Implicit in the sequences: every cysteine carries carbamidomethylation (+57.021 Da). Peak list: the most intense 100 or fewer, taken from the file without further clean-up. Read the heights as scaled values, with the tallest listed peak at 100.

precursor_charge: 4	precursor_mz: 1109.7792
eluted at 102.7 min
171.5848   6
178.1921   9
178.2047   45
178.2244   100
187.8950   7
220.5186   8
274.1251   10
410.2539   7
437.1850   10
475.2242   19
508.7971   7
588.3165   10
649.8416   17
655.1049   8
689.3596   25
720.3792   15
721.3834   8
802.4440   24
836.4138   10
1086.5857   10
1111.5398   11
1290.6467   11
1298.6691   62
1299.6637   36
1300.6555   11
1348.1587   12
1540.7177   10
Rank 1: LCYVALDFEQEMATAASSSSLEK(gg)SYELPDGQVITIGNER
Estimated confidence: 0.60
Peak annotations:
b2 274.1251
b3 437.1850
y4 475.2242
y5 588.3165
y12^2 649.8416
y6 689.3596
b6 720.3792
b6 13C 721.3834
y7 802.4440
y10 1086.5857
y12 1298.6691
y12 13C 1299.6637

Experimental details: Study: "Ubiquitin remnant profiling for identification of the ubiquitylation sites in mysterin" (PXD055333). Organism of origin: Homo sapiens. Experimental condition: strain: HEK293T; material: cells; genotype: mysterin RZ finger mutant (H4509A) overexpression; extract: K-ε-GG ubiquitin remnant peptide enrichment. Digestion of the proteins employed trypsin. Setup: Orbitrap Fusion Lumos, HCD.